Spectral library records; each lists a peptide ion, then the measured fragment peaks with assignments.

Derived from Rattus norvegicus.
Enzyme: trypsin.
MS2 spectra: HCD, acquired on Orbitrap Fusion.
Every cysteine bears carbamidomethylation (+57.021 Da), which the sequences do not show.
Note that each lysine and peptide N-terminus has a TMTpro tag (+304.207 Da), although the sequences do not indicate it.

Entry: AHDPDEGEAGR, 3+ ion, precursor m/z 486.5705
1315.6736 (rel. 5)
1272.8710 (rel. 6)
1265.8901 (rel. 5)
1227.4814 (rel. 5)
1117.6002 (rel. 5)
913.4753 (rel. 6)
830.3635 (rel. 24) y8
822.8691 (rel. 6)
733.3141 (rel. 10) y7
678.6314 (rel. 6)
628.3380 (rel. 9) b3
618.2850 (rel. 35) y6
600.2728 (rel. 8) y6-H2O
586.5055 (rel. 7)
489.2422 (rel. 32) y5
446.0286 (rel. 5)
376.2521 (rel. 100) b1
361.4975 (rel. 7)
348.2570 (rel. 12) a1
342.8850 (rel. 6)
323.2244 (rel. 6)
314.6725 (rel. 25) b3(2+)
305.2149 (rel. 12) whole tag
303.1775 (rel. 12) y3
294.6938 (rel. 5)
278.4239 (rel. 5)
272.1720 (rel. 31)
257.1591 (rel. 29) b2(2+)
253.0938 (rel. 7) int HD
243.1618 (rel. 44)
227.5826 (rel. 5)
226.6415 (rel. 48)
214.3005 (rel. 6)
213.0872 (rel. 13) int DP
209.4081 (rel. 6)
196.3076 (rel. 5)
186.8975 (rel. 5)
185.5866 (rel. 6)
185.0926 (rel. 12) int DP-CO
184.1019 (rel. 5)
175.1195 (rel. 37) y1
158.0928 (rel. 27) y1-NH3
153.4241 (rel. 6)
Est. probability: 0.99

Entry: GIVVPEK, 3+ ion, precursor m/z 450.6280
1252.5098 (rel. 3)
1130.6384 (rel. 3)
770.9536 (rel. 3)
677.4171 (rel. 20) y3
580.3645 (rel. 27) y2
576.0135 (rel. 4)
574.3901 (rel. 70) b3
546.3950 (rel. 15) a3
500.9419 (rel. 3)
495.7330 (rel. 3)
488.0283 (rel. 3)
475.3213 (rel. 100) b2
475.3017 (rel. 4)
447.3262 (rel. 23) a2
434.2946 (rel. 12) y1-NH3
406.2998 (rel. 4)
401.3153 (rel. 3)
386.0022 (rel. 4)
362.2365 (rel. 40) b1
361.3832 (rel. 3)
339.2120 (rel. 7) y3(2+)
335.2587 (rel. 3)
323.2260 (rel. 4)
305.2150 (rel. 30) whole tag
303.3338 (rel. 9)
294.6941 (rel. 3)
266.6077 (rel. 3)
240.1568 (rel. 3)
233.1809 (rel. 12)
232.1771 (rel. 9)
230.1707 (rel. 48)
225.5449 (rel. 35)
199.1082 (rel. 15)
182.9691 (rel. 3)
176.3964 (rel. 3)
172.2473 (rel. 3)
156.0689 (rel. 3)
148.3724 (rel. 3)
147.5480 (rel. 3)
Est. probability: 0.85

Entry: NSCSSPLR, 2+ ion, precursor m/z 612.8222
1095.5037 (rel. 5)
1070.5162 (rel. 80)
1069.5189 (rel. 58)
1067.5104 (rel. 72)
1064.4984 (rel. 95)
1063.4984 (rel. 88)
1053.4919 (rel. 17)
1052.4927 (rel. 14)
1051.4949 (rel. 5)
1050.4796 (rel. 5)
1049.4819 (rel. 4)
1047.4720 (rel. 20)
1046.4750 (rel. 20)
1034.4856 (rel. 5)
996.4721 (rel. 5)
995.4738 (rel. 4)
977.4503 (rel. 4)
920.4237 (rel. 6)
875.1879 (rel. 3)
840.3843 (rel. 20) b5
822.3724 (rel. 15) b5-H2O
812.3880 (rel. 12) a5
806.3832 (rel. 7) y7
753.3536 (rel. 7) b4
737.7108 (rel. 3)
725.3521 (rel. 5)
719.3496 (rel. 5) y6
666.3203 (rel. 14) b3
603.8170 (rel. 5) prec-H2O(2+)
575.3131 (rel. 4)
564.5547 (rel. 3)
559.3211 (rel. 8) y5
534.3201 (rel. 5)
506.2899 (rel. 6) b2
472.2880 (rel. 7) y4
419.2581 (rel. 13) b1
406.2635 (rel. 4)
385.2563 (rel. 22) y3
376.2892 (rel. 5)
368.2298 (rel. 56) y3-NH3
352.1736 (rel. 4)
348.2572 (rel. 3)
338.1826 (rel. 4)
325.2237 (rel. 7)
323.2255 (rel. 6)
322.2408 (rel. 4)
321.2096 (rel. 7)
305.2147 (rel. 18) whole tag
298.1768 (rel. 3) int SPL
288.2031 (rel. 4) y2
259.1452 (rel. 4)
253.1566 (rel. 5)
233.1807 (rel. 15)
230.1706 (rel. 20)
228.1712 (rel. 7)
225.8315 (rel. 19)
225.8244 (rel. 22)
211.1444 (rel. 16)
195.6136 (rel. 3)
183.1497 (rel. 23)
175.1193 (rel. 100) y1
158.0927 (rel. 20) y1-NH3
157.7050 (rel. 4)
157.1087 (rel. 3) y1-H2O
Est. probability: 0.99